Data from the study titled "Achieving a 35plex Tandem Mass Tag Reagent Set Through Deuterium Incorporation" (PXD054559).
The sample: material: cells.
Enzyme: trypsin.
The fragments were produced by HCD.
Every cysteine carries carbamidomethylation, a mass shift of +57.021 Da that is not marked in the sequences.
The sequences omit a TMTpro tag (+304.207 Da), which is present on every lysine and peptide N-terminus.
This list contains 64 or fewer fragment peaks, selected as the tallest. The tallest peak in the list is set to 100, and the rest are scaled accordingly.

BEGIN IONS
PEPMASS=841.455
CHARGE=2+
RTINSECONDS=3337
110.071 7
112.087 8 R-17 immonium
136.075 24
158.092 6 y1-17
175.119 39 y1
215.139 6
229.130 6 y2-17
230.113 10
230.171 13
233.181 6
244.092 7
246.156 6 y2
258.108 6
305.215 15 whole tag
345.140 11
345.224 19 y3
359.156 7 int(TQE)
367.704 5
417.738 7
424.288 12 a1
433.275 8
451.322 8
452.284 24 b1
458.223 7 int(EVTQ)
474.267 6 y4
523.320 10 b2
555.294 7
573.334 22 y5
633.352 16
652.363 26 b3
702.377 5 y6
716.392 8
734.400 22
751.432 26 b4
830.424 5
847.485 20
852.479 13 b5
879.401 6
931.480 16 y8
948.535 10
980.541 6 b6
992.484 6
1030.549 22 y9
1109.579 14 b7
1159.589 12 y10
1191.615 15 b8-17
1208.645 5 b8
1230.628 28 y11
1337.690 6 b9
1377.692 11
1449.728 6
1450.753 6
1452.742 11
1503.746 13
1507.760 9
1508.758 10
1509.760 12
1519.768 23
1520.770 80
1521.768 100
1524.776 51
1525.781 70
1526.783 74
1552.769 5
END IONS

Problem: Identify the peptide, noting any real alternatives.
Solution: FAEVTQEVEVAR (confidence 0.99)

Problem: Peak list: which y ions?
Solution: y1, y2, y3, y4, y5, y6, y8, y9, y10 and y11.

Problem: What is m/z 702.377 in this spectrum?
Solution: m/z 702.377 is assigned as y6, that is, the last 6 residues (EVEVAR), charge 1+.